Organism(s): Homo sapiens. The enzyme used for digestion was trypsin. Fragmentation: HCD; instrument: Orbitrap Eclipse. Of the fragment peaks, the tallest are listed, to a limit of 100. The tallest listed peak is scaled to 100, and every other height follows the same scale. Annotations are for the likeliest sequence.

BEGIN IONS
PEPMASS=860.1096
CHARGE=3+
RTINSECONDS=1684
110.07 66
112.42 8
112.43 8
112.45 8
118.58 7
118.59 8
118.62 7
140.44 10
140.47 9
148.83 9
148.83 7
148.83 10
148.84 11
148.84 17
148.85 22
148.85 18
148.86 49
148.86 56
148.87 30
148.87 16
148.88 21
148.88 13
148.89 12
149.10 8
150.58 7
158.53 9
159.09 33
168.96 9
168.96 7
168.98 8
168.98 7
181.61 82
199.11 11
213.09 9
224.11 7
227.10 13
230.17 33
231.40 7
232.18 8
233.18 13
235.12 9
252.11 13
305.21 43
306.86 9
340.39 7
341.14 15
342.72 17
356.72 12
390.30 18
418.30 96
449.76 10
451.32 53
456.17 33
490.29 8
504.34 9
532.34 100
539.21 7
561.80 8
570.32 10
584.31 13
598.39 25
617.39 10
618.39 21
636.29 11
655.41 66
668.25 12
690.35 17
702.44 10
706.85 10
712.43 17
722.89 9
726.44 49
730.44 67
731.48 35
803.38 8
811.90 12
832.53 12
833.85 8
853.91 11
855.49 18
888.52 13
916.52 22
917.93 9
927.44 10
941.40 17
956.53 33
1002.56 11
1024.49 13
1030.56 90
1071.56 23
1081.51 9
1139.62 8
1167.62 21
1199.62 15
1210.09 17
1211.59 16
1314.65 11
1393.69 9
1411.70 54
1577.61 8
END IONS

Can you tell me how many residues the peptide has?
Residue count: 17.

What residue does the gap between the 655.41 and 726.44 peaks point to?
The spacing comes out at 71.03. That corresponds to alanine (A), residue mass 71.04.

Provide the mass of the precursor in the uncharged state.
2577.307 Da = 3 × (m/z − 1.00728).

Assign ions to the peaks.
451.32 y1 +K(+304.21), 598.39 y2 +F, 655.41 y3 +G, 726.44 y4 +A, 855.49 y5 +E, 956.53 y6 +T, 1071.56 y7 +D, 1199.62 y8 +Q, 1314.65 y9 +D, 1411.70 y10 +P, 418.30 b1 +(+304.21)-L, 532.34 b2 +N, 730.44 b4 +PT, 916.52 b5 +W, 1030.56 b6 +N, 1167.62 b7 +H, 584.31 b7^2, 690.35 b9^2 +PD, 811.90 b11^2 +QD, 1393.69 y10-H2O, 712.43 b4-H2O, 803.38 b11-NH3^2, 917.93 b13-H2O^2, 390.30 a1, 504.34 a2, 702.44 a4, 888.52 a5, 1002.56 a6, 1139.62 a7, 199.11 int. PT, 213.09 int. PD, 224.11 int. NH-CO, 235.12 int. HP, 252.11 int. NH, 341.14 int. PDQ, 456.17 int. PDQD, 636.29 int. PTWNH, 110.07 immonium H, 159.09 immonium W, 305.21 intact tag

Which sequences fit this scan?
(+304.21)-LNPTWNHPDQDTEAGFK(+304.21) (high)

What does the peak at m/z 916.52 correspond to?
m/z 916.52 is b5: the first 5 residues (LNPTW), charge 1+.

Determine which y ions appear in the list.
y1, y2, y3, y4, y5, y6, y7, y8, y9 and y10.

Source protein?
MYG1 exonuclease (MYG1, Q9HB07), residues 202 to 218.

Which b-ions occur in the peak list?
b1, b2, b4, b5, b6, b7, b9 and b11.